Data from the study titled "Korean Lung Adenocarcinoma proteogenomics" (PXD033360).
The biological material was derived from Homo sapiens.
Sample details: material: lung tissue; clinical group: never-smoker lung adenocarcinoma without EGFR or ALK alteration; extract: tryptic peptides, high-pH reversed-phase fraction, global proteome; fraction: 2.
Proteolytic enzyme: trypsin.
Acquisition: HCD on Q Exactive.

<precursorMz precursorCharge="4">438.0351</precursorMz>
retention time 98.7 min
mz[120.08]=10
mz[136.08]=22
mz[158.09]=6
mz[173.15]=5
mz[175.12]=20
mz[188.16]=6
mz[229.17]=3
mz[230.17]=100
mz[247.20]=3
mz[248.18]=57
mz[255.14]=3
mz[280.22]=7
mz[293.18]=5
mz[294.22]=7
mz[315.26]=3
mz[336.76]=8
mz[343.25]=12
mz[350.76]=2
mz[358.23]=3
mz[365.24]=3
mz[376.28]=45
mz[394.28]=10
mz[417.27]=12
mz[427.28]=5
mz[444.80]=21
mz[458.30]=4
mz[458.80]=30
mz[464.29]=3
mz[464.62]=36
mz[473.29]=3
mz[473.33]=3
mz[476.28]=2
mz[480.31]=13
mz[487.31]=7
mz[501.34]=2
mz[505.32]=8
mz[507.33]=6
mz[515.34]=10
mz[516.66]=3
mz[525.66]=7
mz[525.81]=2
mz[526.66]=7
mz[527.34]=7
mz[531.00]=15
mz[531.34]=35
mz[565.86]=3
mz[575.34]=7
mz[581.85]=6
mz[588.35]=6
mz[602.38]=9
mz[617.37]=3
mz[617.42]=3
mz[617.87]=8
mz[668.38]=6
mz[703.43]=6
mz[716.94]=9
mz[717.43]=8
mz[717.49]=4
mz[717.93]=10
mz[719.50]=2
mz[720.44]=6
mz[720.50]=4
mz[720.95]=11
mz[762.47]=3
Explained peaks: tag ion = 230.17 | y1 = 376.28 | b4^2 = 458.80 | y5^2 = 417.27 | b5^2 = 515.34 | b3^2 = 394.28 | y3-17 = 602.38 | b1^2 = 294.22 | y8^2 = 581.85 | y4-17 = 703.43 | b6^2 = 565.86 | b2^2 = 350.76
First choice: [TMT6plex]-K[TMT6plex]LSELTSRK[TMT6plex]
Probability correct: 99%
Modifications: a TMT 6/10/11-plex tag on the N-terminus, a TMT 6/10/11-plex tag on K1 and a TMT 6/10/11-plex tag on K9
Elemental formula: C69[13C]12H144N17[15N]3O21
Calculated monoisotopic mass: 1748.1129 Da
Precursor mass error: -0.9 ppm
Protein's organism: Homo sapiens
Neutral mass: 1748.111 Da
Stretches of unproven order: S7-R8